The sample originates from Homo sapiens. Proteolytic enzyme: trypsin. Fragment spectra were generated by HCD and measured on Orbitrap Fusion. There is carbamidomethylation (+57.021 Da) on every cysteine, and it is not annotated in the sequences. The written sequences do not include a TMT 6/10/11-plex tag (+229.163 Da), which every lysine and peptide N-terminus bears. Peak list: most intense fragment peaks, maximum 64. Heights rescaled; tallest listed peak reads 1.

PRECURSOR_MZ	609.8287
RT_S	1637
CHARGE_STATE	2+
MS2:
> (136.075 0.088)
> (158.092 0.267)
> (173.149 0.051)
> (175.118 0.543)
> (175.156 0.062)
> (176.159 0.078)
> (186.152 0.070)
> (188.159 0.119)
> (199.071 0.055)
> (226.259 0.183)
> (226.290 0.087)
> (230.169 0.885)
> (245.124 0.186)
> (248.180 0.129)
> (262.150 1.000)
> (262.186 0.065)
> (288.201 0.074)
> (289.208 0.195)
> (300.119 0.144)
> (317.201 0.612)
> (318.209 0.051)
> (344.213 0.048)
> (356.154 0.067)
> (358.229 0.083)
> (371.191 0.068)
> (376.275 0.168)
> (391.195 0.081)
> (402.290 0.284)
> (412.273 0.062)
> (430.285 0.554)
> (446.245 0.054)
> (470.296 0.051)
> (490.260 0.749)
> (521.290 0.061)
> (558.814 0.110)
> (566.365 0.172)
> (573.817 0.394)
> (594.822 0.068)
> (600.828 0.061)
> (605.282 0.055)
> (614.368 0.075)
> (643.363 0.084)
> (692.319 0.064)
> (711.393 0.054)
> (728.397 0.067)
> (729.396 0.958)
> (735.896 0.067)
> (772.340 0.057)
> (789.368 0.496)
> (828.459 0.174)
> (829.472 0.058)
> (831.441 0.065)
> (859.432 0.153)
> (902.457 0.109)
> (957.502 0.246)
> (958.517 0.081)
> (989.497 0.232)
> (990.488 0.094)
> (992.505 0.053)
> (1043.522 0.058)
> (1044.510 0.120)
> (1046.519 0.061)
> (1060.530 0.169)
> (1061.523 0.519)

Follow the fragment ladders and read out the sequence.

The precursor has m/z 609.8287 and charge 2+, which gives a neutral mass of 1217.643 Da.

The y ladder begins at 19.018 (water plus a proton) and is read from the C-terminus:
y1 175.118: +156.100 = R
y2 262.150: +87.032 = S
y3 391.195: +129.045 = E
y4 490.260: +99.065 = V
y5 605.282: +115.022 = D
y6 692.319: +87.037 = S
y7 789.368: +97.049 = P
y8 902.457: +113.089 = L/I
Mass difference, last y ion to MH+: 316.19 = S with the terminal +229.16

With a proton (1.007) as the starting point, the b ladder from the N-terminus reads:
b1 317.201: +316.194 = S with the terminal +229.16
b2 430.285: +113.084 = L/I
b4 614.368: +184.083 = a gap, perhaps P + S
b5 729.396: +115.028 = D
b6 828.459: +99.063 = V
b7 957.502: +129.043 = E
Spacing between the final b ion and MH+ minus water: 243.14 = a gap, perhaps R + S

Matched peptide: SLPSDVESR. Calculated mass: 1217.645 Da. Telling L from I takes more than these masses.

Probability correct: 99%
Fragment annotation: 158.092 = y1-NH3, 175.118 = y1, 230.169 = cleaved tag, 245.124 = y2-NH3, 262.150 = y2, 289.208 = a1, 300.119 = int PSD, 317.201 = b1, 391.195 = y3, 402.290 = a2, 412.273 = b2-H2O, 430.285 = b2, 490.260 = y4, 600.828 = precursor-H2O++, 605.282 = y5, 614.368 = b4, 692.319 = y6, 729.396 = b5, 772.340 = y7-NH3, 789.368 = y7, 828.459 = b6, 902.457 = y8, 957.502 = b7